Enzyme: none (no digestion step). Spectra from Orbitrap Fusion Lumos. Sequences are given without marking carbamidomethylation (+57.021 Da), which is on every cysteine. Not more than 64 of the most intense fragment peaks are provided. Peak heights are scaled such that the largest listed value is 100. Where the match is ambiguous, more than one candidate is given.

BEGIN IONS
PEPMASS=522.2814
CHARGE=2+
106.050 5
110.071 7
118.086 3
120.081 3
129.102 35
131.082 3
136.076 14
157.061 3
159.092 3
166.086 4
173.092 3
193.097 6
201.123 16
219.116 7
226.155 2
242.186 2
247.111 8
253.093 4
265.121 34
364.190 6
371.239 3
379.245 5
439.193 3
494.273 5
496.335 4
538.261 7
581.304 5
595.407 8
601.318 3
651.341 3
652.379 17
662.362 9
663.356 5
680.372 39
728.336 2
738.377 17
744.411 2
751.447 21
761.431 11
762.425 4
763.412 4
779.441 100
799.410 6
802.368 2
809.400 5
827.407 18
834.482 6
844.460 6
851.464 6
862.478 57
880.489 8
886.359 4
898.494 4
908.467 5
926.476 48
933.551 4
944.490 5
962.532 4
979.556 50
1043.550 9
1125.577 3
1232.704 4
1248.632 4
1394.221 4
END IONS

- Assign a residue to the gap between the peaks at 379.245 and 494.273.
  Spacing 115.028 -> aspartate (D), residue mass 115.027.

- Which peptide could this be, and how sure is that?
  KLHDSVVM(ox)V, probability 0.99

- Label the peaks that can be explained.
  y1 118.086
y2 265.121
y3 364.190
b2 242.186
b3 379.245
b4 494.273
b5 581.304
b6 680.372
b7 779.441
b8 926.476
y2-CH4SO 201.123
y2-H2O 247.111
y6-CH4SO 601.318
y7-CH4SO 738.377
y8-CH4SO 851.464
b6-H2O 662.362
b7-H2O 761.431
b8-CH4SO 862.478
b8-H2O 908.467
a6 652.379
a7 751.447
precursor 1043.550
int. HD 253.093
int. HDSV 439.193
imm(H) 110.071

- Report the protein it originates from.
  Adipose-secreted signaling protein (ADISSP, Q9GZN8, Homo sapiens), residues 35 to 43.

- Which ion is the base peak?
  The signal at m/z 779.441 is annotated b7: the first 7 residues (KLHDSVV), charge 1+.